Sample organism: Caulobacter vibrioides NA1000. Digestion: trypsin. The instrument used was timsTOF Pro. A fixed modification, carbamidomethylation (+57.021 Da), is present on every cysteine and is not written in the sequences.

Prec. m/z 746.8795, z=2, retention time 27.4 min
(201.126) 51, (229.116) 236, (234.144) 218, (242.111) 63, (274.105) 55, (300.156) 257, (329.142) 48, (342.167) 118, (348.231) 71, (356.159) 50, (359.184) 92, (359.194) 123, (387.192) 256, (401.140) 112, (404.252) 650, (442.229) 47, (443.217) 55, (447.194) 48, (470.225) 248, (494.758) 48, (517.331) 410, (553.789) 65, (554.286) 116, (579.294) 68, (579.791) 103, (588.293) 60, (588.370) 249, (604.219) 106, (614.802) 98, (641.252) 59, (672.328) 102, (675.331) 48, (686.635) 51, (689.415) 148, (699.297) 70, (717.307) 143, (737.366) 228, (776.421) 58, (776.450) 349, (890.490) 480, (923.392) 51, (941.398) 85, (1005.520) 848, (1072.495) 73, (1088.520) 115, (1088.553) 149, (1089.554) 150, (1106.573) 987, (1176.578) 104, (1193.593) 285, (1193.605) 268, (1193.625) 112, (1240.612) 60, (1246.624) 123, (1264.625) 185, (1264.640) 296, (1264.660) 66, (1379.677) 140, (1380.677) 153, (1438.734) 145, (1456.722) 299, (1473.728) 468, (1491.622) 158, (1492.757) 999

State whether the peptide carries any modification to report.
Yes, report deamidation on N6.

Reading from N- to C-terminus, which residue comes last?
Residue: lysine (K).

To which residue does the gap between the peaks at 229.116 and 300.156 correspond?
With a residue mass of 71.037, alanine (A) matches the gap of 71.040.

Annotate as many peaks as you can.
201.126: a2, 229.116: b2, 234.144: y2, 274.105: int(DAS), 300.156: b3, 359.194: a4, 387.192: b4, 404.252: y4, 470.225: b5-H2O, 494.758: y10-NH3 2+, 517.331: y5, 553.789: y11 2+, 588.293: y12-H2O 2+, 588.370: y6, 689.415: y7, 699.297: b7-H2O, 717.307: b7, 776.450: y8, 890.490: y9, 1005.520: y10, 1072.495: b11-NH3, 1088.553: y11-H2O, 1089.554: y11-NH3, 1106.573: y11, 1176.578: y12-NH3, 1193.605: y12, 1246.624: y13-H2O, 1264.640: y13, 1379.677: y14, 1380.677: y14 isotope, 1492.757: p

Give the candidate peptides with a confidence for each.
LDASTN[+0.9840]NSTAIGLSK - 0.90 / LDASTNN[+0.9840]STAIGLSK - 0.05
The doubt is over which residue is modified.

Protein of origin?
Phosphonates-binding protein (CCNA_00367, A0A0H3C4D8), residues 198 to 212.

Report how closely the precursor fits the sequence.
The m/z should be 746.8781 in theory, so the error is +1.9 ppm.

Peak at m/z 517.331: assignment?
It is y5 at m/z 517.331: the last 5 residues (IGLSK), charge 1+.

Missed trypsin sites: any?
No missed sites.